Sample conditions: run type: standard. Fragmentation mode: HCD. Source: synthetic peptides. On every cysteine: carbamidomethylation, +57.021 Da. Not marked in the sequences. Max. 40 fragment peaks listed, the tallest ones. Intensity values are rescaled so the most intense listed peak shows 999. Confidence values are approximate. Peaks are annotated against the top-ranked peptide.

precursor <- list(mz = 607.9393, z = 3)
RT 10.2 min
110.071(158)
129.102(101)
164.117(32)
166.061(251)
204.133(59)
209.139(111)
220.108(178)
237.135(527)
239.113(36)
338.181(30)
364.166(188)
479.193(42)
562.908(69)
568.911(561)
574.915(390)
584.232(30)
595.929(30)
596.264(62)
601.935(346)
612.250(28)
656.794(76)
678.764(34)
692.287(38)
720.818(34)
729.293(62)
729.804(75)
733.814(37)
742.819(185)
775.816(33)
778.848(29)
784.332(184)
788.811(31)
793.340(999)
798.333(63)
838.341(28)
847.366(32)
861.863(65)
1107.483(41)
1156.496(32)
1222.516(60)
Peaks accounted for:
immonium H 110.071
y1-H2O 129.102
y2 204.133
a2 209.139
b2 237.135
HT internal 239.113
b3 338.181
y3 364.166
y4 479.193
y14^3 574.915
prec-H2O^3 601.935
y10^2 656.794
b12-H2O^2 720.818
y12-H2O^2 733.814
y12^2 742.819
y13-H2O^2 784.332
y13^2 793.340
b14^2 838.341
y14^2 861.863
y9 1156.496
Rank 1: VHTGDRPYECKDCGK
ID confidence: 0.99
Monoisotopic mass: 1820.7934 Da
Share of listed intensity explained: 68%
Stretches of unproven order: G4-D5, P7-K11